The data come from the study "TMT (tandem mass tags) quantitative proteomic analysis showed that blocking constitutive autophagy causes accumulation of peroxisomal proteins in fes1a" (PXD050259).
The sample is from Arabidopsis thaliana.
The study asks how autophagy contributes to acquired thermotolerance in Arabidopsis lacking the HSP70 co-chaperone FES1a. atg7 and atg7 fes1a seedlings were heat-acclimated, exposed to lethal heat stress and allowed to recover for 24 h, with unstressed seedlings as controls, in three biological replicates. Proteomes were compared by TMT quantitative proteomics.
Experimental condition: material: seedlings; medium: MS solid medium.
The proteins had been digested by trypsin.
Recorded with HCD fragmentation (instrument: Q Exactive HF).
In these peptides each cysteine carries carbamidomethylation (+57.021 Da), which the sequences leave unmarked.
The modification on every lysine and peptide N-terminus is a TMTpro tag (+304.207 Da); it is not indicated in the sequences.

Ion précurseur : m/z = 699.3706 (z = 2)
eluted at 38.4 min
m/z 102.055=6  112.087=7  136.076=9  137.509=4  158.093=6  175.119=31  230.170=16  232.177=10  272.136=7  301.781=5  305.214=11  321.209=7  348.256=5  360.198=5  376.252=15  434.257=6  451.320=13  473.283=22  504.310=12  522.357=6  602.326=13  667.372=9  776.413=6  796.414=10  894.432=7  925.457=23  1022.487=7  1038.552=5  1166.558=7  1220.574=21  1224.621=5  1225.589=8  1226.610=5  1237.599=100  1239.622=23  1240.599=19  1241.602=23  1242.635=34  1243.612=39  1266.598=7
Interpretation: AQYEEIANR (99%)
Formula: C54[13C]7H97N15[15N]2O20 | Calculated mass: 1396.7271 Da | Bonds covered: 7 of 8 | Source protein: Keratin, type II cytoskeletal 5 (KRT5, P13647) | Position in protein: 344-352 | Protein's organism: Homo sapiens | Order not shown by the fragments: A7-N8
Fragment annotation: 175.119 -> y_1 | 925.457 -> b_5 | 473.283 -> y_4 | 376.252 -> b_1 | 602.326 -> y_5 | 504.310 -> b_2 | 305.214 -> whole tag | 796.414 -> b_4 | 136.076 -> immonium Y | 667.372 -> b_3 | 112.087 -> immonium R-NH3 | 894.432 -> y_7 | 272.136 -> y_2-NH3 | 1022.487 -> y_8 | 102.055 -> immonium E | 158.093 -> y_1-NH3 | 360.198 -> y_3 | 348.256 -> a_1 | 1038.552 -> b_6